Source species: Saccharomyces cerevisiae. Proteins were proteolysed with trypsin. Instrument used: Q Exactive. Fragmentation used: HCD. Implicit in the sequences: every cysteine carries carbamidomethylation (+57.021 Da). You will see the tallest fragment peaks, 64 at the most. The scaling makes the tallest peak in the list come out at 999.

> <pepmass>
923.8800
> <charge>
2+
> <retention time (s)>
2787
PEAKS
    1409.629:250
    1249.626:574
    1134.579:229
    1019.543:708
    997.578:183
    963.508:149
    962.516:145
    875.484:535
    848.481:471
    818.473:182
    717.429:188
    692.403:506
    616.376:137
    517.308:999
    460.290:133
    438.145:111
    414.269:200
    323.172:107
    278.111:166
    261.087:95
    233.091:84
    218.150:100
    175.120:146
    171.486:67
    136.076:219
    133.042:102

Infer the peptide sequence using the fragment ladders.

Precursor m/z = 923.8800, charge = 2+, neutral mass = 1845.745 Da.

y series, C-terminal residue first, counted from water plus a proton (19.018):
y1 175.120: +156.102 = R
y ion 460.290: +285.170 = a gap, not read here
y ion 517.308: +57.018 = G
y ion 616.376: +99.068 = V
y ion 717.429: +101.053 = T
y ion 818.473: +101.044 = T
y ion 875.484: +57.011 = G
y ion 962.516: +87.032 = S
y ion 1019.543: +57.027 = G
y ion 1134.579: +115.036 = D
y ion 1249.626: +115.047 = D
From: last y ion; to: whole peptide (MH+); difference: 597.13 = a gap, not read here

Starting from a proton (1.007), the b series reads from the N-terminus:
b2 278.111: +277.104 = a gap (could be N + Y, in either order)
b3 438.145: +160.034 = C(+57.02)

From b 438.145, y 1249.626 and the neutral mass: 159.99 = C(+57.02)

So far the sequence reads <277.104>CCDDGSGTTVG<285.170>R, with masses in place of the unread parts.

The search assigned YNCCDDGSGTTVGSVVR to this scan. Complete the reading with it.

YN accounts for the 277.104 gap (calc. 277.106).
SVV accounts for the 285.170 gap (calc. 285.169).
The whole peptide comes to 1845.762 Da, against 1845.745 measured.

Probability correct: 0.90
Ions assigned:
  133.042 imm(C(cam))
  136.076 imm(Y)
  175.120 y1
  261.087 b2-NH3
  278.111 b2
  438.145 b3
  460.290 y4
  517.308 y5
  616.376 y6
  717.429 y7
  818.473 y8
  875.484 y9
  962.516 y10
  1019.543 y11
  1134.579 y12
  1249.626 y13
  1409.629 y14